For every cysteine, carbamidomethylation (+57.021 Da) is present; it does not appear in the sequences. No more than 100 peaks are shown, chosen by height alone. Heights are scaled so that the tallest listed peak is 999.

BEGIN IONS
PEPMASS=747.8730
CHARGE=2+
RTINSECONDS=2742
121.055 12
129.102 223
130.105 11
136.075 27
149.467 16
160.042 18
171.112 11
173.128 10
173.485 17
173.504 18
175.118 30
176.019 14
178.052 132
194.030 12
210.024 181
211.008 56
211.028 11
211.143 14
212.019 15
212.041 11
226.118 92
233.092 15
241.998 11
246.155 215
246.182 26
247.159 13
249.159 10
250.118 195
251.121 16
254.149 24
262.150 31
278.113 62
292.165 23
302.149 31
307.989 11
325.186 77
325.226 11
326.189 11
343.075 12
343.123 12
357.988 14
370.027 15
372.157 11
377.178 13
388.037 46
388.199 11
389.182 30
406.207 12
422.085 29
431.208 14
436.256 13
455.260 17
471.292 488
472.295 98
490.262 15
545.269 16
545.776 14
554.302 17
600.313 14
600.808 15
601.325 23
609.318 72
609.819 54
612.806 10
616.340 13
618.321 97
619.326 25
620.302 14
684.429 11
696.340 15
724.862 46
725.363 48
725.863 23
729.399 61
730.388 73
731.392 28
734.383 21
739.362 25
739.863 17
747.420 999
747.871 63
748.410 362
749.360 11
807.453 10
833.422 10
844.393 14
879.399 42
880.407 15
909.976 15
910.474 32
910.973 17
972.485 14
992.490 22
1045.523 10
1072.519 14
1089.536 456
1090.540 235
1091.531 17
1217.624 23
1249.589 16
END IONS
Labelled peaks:
y1 +R: 175.118
y2 +A: 246.155
y6: 620.302
y8 +MQ: 879.399
y9 +I: 992.490
y10 +P: 1089.536
y10++: 545.269
y11 +K: 1217.624
y11++: 609.318
b2 +NY: 278.113
b3 +K: 406.207
b5 +PI: 616.340
b11: 1249.589
y10-NH3: 1072.519
y11-H2O++: 600.313
y11-NH3++: 600.808
b3-H2O: 388.199
b3-NH3: 389.182
a2: 250.118
precursor-NH3++: 739.362
precursor++: 747.871
imm. Y: 136.075
y2 M+1: 247.159
a2 M+1: 251.121
y10++ M+1: 545.776
y11++ M+1: 609.819
precursor-NH3++ M+1: 739.863
y8 M+1: 880.407
y10 M+1: 1090.540
Ranking: {"NYKPIMQTTGN(deam)AR": "98%"}
PTMs: deamidation on N11
Precursor mass error: +1.2 ppm
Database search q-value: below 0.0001
Measured neutral mass: 1493.731 Da
Residues whose order the peaks leave open: N1-Y2, M6-Q7, T8-N11

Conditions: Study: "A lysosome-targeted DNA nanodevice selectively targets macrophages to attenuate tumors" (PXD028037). The sample was sourced from Mus musculus. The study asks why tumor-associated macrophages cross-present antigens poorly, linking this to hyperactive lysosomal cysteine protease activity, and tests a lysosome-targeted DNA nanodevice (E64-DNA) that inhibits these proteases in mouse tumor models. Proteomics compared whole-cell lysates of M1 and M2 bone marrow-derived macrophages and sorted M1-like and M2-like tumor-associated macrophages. The protein sample was treated with trypsin for digestion. Instrument: Orbitrap Fusion Lumos (fragmentation by HCD).